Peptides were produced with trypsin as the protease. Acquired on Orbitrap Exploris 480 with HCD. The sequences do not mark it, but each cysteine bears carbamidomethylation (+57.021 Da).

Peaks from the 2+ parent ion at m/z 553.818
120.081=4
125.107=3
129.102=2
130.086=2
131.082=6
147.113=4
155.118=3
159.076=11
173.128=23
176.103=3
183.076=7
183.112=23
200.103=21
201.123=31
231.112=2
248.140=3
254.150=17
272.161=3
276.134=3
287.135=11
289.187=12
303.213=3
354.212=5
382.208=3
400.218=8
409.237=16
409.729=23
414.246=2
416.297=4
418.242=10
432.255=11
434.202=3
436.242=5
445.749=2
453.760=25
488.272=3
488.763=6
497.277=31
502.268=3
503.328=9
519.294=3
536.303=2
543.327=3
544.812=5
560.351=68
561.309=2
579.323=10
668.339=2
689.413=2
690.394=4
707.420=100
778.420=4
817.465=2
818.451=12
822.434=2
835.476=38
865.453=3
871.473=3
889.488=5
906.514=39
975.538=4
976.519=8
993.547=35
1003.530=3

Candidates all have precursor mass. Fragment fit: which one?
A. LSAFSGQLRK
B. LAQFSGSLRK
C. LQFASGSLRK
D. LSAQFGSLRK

Option D. b and y ions with a match: 11 for A, 7 for B, 7 for C and 16 for D.

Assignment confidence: very strong
Ion assignments: 120.081 -> imm. F | 129.102 -> y1-H2O | 130.086 -> y1-NH3 | 131.082 -> int. SA-CO | 147.113 -> y1 | 159.076 -> int. SA | 173.128 -> a2 | 183.112 -> b2-H2O | 200.103 -> int. AQ | 201.123 -> b2 | 248.140 -> int. QF-CO | 254.150 -> b3-H2O | 272.161 -> b3 | 276.134 -> int. QF | 287.135 -> int. SAQ | 303.213 -> y2 | 354.212 -> y6^2+ | 382.208 -> b4-H2O | 400.218 -> b4 | 409.237 -> y7-H2O^2+ | 409.729 -> y7-NH3^2+ | 414.246 -> int. GSLR | 416.297 -> y3 | 418.242 -> y7^2+ | 434.202 -> int. SAQF | 453.760 -> y8^2+ | 488.272 -> y9-H2O^2+ | 488.763 -> y9-NH3^2+ | 497.277 -> y9^2+ | 503.328 -> y4 | 543.327 -> y5-NH3 | 544.812 -> precursor-H2O^2+ | 560.351 -> y5 | 689.413 -> y6-H2O | 690.394 -> y6-NH3 | 707.420 -> y6 | 817.465 -> y7-H2O | 818.451 -> y7-NH3 | 835.476 -> y7 | 889.488 -> y8-NH3 | 906.514 -> y8 | 975.538 -> y9-H2O | 976.519 -> y9-NH3 | 993.547 -> y9